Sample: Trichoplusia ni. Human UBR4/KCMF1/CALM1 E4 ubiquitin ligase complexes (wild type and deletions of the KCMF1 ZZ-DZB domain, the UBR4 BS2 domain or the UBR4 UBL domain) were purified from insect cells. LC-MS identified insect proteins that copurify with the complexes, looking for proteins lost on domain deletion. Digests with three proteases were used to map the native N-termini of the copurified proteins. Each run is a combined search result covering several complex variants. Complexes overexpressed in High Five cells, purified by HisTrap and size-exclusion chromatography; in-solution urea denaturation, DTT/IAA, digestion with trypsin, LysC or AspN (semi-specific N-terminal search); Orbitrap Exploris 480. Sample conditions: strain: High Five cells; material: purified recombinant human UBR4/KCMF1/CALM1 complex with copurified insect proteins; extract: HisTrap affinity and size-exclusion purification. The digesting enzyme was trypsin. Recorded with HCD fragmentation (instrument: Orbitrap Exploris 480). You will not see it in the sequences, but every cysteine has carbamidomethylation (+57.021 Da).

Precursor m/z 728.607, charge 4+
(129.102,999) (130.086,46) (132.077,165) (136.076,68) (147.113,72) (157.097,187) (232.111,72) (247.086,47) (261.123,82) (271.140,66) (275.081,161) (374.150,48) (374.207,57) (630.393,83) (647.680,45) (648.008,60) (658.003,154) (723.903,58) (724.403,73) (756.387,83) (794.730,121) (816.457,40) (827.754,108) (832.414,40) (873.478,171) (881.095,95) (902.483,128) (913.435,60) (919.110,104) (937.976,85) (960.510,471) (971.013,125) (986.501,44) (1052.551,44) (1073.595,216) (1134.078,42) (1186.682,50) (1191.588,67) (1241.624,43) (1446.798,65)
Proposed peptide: GVNCVDYYHGGDKPYLISGADDRLVK - 99%
Molecular formula: C128H195N35O41S
Calculated mass: 2910.3970 Da
Matched intensity: 85%
Bond coverage: 16 of 25
Protein's organism: Trichoplusia ni
Stretches of unproven order: G1-V2, G10-K13, P14-Y15, A20-D21, D22-V25
Fragment assignments:
| m/z | ion |
|---|---|
| 147.113 | y1 |
| 630.393 | y5 |
| 816.457 | y7 |
| 873.478 | y8 |
| 960.510 | y9 |
| 1073.595 | y10 |
| 1186.682 | y11 |
| 1446.798 | y13 |
| 723.903 | y13++ |
| 902.483 | y17++ |
| 971.013 | y18++ |
| 647.680 | y18+++ |
| 1052.551 | y19++ |
| 1134.078 | y20++ |
| 756.387 | y20+++ |
| 1191.588 | y21++ |
| 794.730 | y21+++ |
| 827.754 | y22+++ |
| 881.095 | y23+++ |
| 919.110 | y24+++ |
| 157.097 | b2 |
| 271.140 | b3 |
| 130.086 | y1-NH3 |
| 129.102 | a2 |
| 247.086 | NC-CO internal |
| 261.123 | PY internal |
| 275.081 | NC internal |
| 374.150 | VNC internal |
| 374.207 | PYL internal |
| 136.076 | imm(Y) |
| 724.403 | y13++ iso1 |